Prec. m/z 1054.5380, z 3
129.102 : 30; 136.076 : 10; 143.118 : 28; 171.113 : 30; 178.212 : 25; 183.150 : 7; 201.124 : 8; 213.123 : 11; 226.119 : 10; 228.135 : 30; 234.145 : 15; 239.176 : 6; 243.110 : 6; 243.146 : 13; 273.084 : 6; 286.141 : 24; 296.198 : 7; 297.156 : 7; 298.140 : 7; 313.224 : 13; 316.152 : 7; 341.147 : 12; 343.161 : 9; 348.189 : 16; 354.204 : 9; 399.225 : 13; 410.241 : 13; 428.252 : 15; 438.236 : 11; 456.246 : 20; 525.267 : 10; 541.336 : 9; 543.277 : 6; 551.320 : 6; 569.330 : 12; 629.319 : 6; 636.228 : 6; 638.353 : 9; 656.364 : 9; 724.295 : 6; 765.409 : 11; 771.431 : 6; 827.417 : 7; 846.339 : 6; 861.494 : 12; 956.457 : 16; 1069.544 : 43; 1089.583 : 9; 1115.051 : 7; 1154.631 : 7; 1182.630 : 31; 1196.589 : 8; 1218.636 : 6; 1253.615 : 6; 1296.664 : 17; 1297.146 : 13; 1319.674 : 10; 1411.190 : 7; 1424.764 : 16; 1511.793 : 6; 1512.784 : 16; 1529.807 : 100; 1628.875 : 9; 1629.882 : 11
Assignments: none made
Peptide: unidentified
Measured neutral mass: 3160.592 Da

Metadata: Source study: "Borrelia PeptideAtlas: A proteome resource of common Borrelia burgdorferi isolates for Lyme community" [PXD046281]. Sample origin: Borreliella burgdorferi. The sample: run type: fraction series; strain: B31-5A4; extract: total proteome, high pH reversed-phase fractionation; fraction: fraction 13.